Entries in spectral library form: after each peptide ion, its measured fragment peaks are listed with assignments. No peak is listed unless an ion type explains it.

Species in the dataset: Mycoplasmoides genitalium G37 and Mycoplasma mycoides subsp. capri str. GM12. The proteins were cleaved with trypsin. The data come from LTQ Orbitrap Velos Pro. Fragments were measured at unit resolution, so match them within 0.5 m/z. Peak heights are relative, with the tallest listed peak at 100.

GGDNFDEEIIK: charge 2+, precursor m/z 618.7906
1) 260.09:8 = y2
2) 474.17:22 = b5-17
3) 491.17:22 = b5
4) 502.34:15 = y4
5) 606.18:9 = b6
6) 631.34:19 = y5
7) 746.43:100 = y6
8) 847.27:11 = b8-17
9) 893.43:39 = y7
10) 960.35:21 = b9-17
11) 977.44:16 = b9
12) 1007.52:21 = y8
13) 1073.52:23 = b10-17
14) 1090.52:34 = b10
15) 1122.51:18 = y9
Estimated probability: 99%